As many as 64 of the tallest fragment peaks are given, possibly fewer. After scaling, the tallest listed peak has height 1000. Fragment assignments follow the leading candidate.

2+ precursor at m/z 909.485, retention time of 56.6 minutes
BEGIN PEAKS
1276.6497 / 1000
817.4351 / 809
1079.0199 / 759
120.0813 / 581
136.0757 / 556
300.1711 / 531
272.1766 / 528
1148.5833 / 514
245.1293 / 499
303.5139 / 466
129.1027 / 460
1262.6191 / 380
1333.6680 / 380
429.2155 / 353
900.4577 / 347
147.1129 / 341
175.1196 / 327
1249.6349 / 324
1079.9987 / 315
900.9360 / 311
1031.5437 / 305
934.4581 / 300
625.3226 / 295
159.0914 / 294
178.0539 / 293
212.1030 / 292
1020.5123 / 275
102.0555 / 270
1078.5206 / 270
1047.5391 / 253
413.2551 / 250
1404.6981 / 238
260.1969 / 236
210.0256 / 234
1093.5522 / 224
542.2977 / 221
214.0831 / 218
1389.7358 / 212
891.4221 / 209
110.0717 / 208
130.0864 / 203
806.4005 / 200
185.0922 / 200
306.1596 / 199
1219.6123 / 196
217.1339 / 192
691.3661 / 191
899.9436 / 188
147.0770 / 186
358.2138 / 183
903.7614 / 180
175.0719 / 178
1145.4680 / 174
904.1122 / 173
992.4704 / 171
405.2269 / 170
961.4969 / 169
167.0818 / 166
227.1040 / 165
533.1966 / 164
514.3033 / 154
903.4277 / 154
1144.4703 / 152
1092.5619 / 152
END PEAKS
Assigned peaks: 175.1196 -> y1 | 691.3661 -> y7 | 806.4005 -> y8 | 934.4581 -> y9 | 1047.5391 -> y10 | 1148.5833 -> y11 | 1219.6123 -> y12 | 1276.6497 -> y13 | 1389.7358 -> y14 | 817.4351 -> y16^2+ | 185.0922 -> b2 | 429.2155 -> b4 | 542.2977 -> b5 | 300.1711 -> y3-NH3 | 167.0818 -> b2-H2O | 514.3033 -> a5 | 900.4577 -> parent-H2O^2+ | 358.2138 -> internal PFI | 120.0813 -> imm F
Proposed sequence: PSPFIGATLQDISSSAAR [99%]
PTMs: none | Calculated monoisotopic mass: 1816.9319 Da | Backbone bonds with an ion: 10 of 17 | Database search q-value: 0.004 | Protein: Trypsin-like peptidase domain-containing protein (KB449_06865, A0ABT6TEB9) | Location: 457-474 | Order not shown by the fragments: P1-S2, P3-F4, I12-A17

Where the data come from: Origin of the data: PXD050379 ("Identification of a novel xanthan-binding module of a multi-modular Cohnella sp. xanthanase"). The sample is from Cohnella sp. A xanthan-degrading Cohnella sp. isolate from spoiled food thickener was grown on LB, glucose mineral medium or xanthan mineral medium. Culture supernatant secretomes (three biological replicates per medium) were compared by label-free proteomics to find xanthan-induced enzymes, leading to the xanthanase CspXan9 and its novel CBM66 xanthan-binding module. Recorded for this sample: strain: 56 VKM B-36720; genome: JAZDQE000000000; material: culture supernatant (secretome); extract: in-gel tryptic digest. The protease used was trypsin. Instrument: Q Exactive HF (fragmentation by HCD).